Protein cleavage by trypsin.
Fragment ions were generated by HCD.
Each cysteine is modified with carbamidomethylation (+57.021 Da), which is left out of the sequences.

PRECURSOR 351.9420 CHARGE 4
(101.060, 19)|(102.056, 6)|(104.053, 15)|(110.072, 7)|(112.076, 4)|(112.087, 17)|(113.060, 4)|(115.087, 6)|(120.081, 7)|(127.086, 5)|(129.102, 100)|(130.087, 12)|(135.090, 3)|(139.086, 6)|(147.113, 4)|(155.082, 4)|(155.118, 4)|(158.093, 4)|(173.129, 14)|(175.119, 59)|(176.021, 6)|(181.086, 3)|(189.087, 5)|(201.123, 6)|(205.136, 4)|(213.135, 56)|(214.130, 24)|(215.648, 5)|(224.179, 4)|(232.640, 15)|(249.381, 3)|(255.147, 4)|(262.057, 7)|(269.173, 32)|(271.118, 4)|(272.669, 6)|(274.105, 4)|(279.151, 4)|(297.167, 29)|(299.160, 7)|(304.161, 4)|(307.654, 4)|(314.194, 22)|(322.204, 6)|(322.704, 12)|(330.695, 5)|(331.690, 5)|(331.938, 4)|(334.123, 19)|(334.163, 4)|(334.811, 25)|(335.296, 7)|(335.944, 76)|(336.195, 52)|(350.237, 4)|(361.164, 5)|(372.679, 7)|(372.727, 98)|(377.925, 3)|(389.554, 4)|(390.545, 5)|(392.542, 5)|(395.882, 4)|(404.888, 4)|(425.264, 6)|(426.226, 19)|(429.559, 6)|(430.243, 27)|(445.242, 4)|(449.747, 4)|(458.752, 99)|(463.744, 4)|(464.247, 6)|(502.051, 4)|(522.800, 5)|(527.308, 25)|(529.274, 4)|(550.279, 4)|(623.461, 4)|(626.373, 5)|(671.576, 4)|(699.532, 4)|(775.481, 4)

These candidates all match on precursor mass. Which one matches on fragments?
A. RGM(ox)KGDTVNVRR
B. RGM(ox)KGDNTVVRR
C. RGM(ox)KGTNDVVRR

Select A (RGM(ox)KGDTVNVRR).

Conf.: 99%
Explained peaks:
104.053	imm. M
112.087	imm. R-NH3
158.093	y1-NH3
175.119	y1
181.086	b3^2
214.130	b2
215.648	y3^2
272.669	y4^2
274.105	internal GDT
297.167	b3-CH4SO
314.194	y2-NH3
322.204	y5^2
335.944	parent-CH4SO^4
336.195	parent-CH4SO^4 isotope
361.164	b3
372.679	b7-H2O^2
372.727	y6^2
425.264	b4-CH4SO
430.243	y7^2
449.747	y8-H2O^2
458.752	y8^2
522.800	y9^2
527.308	y4-NH3
626.373	y5-NH3